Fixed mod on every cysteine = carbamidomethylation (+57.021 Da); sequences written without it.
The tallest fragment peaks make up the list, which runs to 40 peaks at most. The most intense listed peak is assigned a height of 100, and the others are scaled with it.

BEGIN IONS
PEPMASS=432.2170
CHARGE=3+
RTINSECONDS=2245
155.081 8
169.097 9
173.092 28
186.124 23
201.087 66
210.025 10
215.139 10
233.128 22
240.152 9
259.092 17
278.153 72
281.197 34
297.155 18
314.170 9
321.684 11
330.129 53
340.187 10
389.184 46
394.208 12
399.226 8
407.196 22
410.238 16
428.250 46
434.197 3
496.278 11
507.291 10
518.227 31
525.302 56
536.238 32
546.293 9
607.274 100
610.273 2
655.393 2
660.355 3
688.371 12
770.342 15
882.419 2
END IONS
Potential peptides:
#1 GKLEPYAEEMK (0.99)
PTMs: none; Elemental formula: C57H91N13O19S; Calculated mass: 1293.6275 Da; Error: +1.3 ppm; Intensity explained: 83%; Bonds covered: 7 of 10; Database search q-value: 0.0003; Order taken from the database: G1-K2, L3-E4, M10-K11
Identified fragments: 607.274 is y_5, 278.153 is y_2, 201.087 is int AE, 525.302 is b_5, 330.129 is int AEE, 428.250 is b_4, 389.184 is y_3-18, 281.197 is b_3-18, 536.238 is y_4, 518.227 is y_4-18, 173.092 is int AE-28, 186.124 is b_2, 407.196 is y_3, 259.092 is int EE, 410.238 is b_4-18, 770.342 is y_6, 688.371 is b_6, 340.187 is int LEP, 507.291 is b_5-18, 169.097 is b_2-17, 434.197 is y_7^2+

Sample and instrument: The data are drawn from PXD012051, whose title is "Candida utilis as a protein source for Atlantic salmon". Sample origin: Salmo salar. Conditions of this sample: material: blood plasma. Protease: trypsin. The data come from Q Exactive.